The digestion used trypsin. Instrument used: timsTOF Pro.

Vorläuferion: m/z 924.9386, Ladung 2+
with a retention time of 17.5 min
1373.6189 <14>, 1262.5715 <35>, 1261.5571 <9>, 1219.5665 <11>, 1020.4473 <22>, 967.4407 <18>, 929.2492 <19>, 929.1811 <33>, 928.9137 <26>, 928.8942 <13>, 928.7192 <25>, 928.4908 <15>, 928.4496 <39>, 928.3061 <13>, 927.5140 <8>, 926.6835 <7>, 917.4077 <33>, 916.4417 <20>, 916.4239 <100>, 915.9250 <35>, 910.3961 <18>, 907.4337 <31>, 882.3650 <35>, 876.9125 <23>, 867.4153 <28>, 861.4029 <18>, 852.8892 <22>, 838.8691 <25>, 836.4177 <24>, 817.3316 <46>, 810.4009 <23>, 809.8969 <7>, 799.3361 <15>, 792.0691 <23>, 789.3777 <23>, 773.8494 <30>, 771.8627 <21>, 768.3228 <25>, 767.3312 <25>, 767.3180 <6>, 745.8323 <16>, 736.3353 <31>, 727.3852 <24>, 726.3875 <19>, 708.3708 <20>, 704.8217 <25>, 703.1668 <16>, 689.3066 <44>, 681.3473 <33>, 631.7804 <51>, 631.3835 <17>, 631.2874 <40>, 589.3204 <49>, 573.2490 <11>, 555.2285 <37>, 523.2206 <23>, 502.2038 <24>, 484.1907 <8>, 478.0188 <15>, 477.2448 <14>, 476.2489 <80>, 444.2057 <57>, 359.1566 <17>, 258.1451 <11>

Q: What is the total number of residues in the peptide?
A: It has 17 residues.

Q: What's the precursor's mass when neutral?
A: 1847.863 Da. Working: subtract the proton mass 1.00728 from the m/z, then multiply by 2.

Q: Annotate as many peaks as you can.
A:
- y2-NH3, 258.1451
- internal GATE, 359.1566
- b5, 444.2057
- y4, 476.2489
- b6-H2O, 555.2285
- b6, 573.2490
- y5, 589.3204
- y6-H2O, 708.3708
- y6, 726.3875
- b8, 767.3312
- y14++, 789.3777
- y7-H2O, 836.4177
- y16++, 867.4153
- b9, 882.3650
- precursor-H2O++, 915.9250
- precursor-NH3++, 916.4239
- b13, 1373.6189

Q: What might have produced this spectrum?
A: DVGATEGHDLQHISNQK
Certainty: near certain

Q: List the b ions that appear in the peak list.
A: b5, b6, b8, b9 and b13.

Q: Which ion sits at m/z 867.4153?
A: Peak m/z 867.4153 -> y16++: the last 16 residues (VGATEGHDLQHISNQK), charge 2+.

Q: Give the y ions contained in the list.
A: y4, y5, y6, y14 and y16.

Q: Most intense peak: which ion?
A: Identity of m/z 916.4239: precursor-NH3++ - the whole peptide after loss of ammonia.